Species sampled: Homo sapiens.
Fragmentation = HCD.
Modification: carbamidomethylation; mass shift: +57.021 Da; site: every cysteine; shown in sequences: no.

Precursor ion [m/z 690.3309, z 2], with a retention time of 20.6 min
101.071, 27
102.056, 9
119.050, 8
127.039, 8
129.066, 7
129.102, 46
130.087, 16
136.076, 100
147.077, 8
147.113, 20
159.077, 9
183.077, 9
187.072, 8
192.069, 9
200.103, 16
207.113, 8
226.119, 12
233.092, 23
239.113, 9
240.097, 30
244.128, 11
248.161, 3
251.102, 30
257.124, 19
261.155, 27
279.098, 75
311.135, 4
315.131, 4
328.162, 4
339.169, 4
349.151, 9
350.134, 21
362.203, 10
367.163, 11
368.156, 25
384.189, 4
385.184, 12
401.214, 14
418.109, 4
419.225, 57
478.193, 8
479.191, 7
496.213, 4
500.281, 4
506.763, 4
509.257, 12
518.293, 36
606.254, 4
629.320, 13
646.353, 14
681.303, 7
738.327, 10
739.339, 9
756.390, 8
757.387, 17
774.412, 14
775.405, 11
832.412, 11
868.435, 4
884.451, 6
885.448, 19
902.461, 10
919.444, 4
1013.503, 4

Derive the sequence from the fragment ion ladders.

Precursor at m/z 690.3309 and 2+, hence neutral mass 1378.647 Da.

y ions: C-terminus first, starting mass water plus a proton (19.018):
y1 147.113: +128.095 = K
y2 261.155: +114.042 = N
y3 362.203: +101.048 = T
y4 419.225: +57.022 = G
y5 518.293: +99.068 = V
y6 646.353: +128.060 = Q
y7 774.412: +128.059 = Q
y8 902.461: +128.049 = Q
Whole peptide (MH+) minus the last y ion: 477.19 = a gap, not read here

The b ladder begins at 1.007 (a proton) and is read from the N-terminus:
b2 279.098: +278.091 = a gap (could be D + Y, or F + M, or M + M(+15.99), in either order)
b3 350.134: +71.036 = A
b4 478.193: +128.059 = Q
b5 606.254: +128.061 = Q

That gives <278.091>AQQQQVGTNK; these steps do not settle the rest.

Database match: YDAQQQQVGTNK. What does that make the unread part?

278.091 Da is YD, whose residues add up to 278.090.
Whole peptide: calculated 1378.648 Da, measured 1378.647.

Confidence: firm
Assigned peaks: 136.08 imm(Y), 279.10 b2+, 419.23 y4+, 129.10 y1-H2O+, 518.29 y5+, 251.10 a2+, 261.16 y2+, 101.07 imm(Q), 350.13 b3+, 147.11 y1+, 257.12 int. QQ, 885.45 y8-NH3+, 757.39 y7-NH3+, 200.10 int. AQ, 130.09 y1-NH3+, 646.35 y6+, 774.41 y7+, 401.21 y4-H2O+, 629.32 y6-NH3+, 385.18 int. QQQ, 244.13 y2-NH3+, 902.46 y8+, 362.20 y3+, 159.08 int. GT, 187.07 int. DA, 478.19 b4+, 884.45 y8-H2O+, 500.28 y5-H2O+, 315.13 int. DAQ, 606.25 b5+, 328.16 int. AQQ, 1013.50 y9-NH3+, 506.76 y9-H2O++